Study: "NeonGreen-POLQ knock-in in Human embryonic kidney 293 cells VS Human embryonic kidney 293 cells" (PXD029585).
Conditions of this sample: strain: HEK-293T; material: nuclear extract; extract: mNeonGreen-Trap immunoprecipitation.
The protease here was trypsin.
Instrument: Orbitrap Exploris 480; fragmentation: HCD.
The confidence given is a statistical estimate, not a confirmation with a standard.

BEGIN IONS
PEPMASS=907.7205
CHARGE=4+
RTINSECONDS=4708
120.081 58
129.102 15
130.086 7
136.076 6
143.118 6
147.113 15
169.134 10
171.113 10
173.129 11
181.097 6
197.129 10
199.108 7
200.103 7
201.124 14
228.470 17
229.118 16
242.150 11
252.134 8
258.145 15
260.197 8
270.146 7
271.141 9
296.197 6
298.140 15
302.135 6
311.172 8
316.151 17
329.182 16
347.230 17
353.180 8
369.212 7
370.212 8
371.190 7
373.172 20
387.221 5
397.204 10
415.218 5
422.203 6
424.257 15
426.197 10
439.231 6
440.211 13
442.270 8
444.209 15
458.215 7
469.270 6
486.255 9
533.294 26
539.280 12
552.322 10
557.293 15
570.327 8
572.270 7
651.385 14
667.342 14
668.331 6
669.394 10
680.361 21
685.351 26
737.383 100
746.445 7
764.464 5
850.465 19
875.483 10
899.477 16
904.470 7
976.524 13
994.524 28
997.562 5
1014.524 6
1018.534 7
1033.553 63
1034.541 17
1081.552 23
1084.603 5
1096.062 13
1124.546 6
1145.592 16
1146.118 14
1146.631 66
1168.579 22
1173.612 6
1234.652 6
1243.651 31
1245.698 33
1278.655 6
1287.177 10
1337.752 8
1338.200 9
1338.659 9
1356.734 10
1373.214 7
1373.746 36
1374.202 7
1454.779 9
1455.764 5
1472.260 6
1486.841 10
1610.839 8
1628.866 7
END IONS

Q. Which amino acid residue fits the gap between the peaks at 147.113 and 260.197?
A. The observed gap, 113.084, agrees with the residue mass of leucine or isoleucine (L/I), 113.084.

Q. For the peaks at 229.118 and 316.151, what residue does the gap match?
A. The distance between the peaks is 87.033, which fits the residue mass of serine (S), 87.032.

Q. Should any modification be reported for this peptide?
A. No, none.

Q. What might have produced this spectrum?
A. IDSVAAQPTATSPVVYTRPAISSFSSSGIGFGESLK
Conf.: firm

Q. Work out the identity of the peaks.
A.
- y1, 147.113
- y2, 260.197
- y3, 347.230
- y5, 533.294
- y6, 680.361
- y7, 737.383
- y8, 850.465
- y10, 994.524
- y11, 1081.552
- y12, 1168.579
- y20++, 1014.524
- y21++, 1096.062
- y22++, 1145.592
- y24++, 1243.651
- y25++, 1287.177
- y27++, 1373.214
- y29++, 1472.260
- b2, 229.118
- b3, 316.151
- b4, 415.218
- b5, 486.255
- b6, 557.293
- b7, 685.351
- y1-H2O, 129.102
- y1-NH3, 130.086
- y5-H2O++, 258.145
- y24-H2O++, 1234.652
- y25-NH3++, 1278.655
- b3-H2O, 298.140
- b6-H2O, 539.280
- b7-H2O, 667.342
- b7-NH3, 668.331
- a2, 201.124
- a4, 387.221
- int(VA-CO), 143.118
- int(PV-CO), 169.134
- int(VA), 171.113
- int(PT-H2O), 181.097
- int(PV), 197.129
- int(PT), 199.108
- int(AQ), 200.103
- int(VAA), 242.150
- int(PTA-H2O), 252.134
- int(PTA), 270.146
- int(AAQ), 271.141
- int(PVV), 296.197
- int(DSV), 302.135
- int(SVAA), 329.182
- int(PAIS), 369.212
- int(PTAT), 371.190
- int(DSVA), 373.172
- Imm-F, 120.081
- Imm-Y, 136.076

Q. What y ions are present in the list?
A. y1, y2, y3, y5, y6, y7, y8, y10, y11, y12, y20, y21, y22, y24, y25, y27 and y29.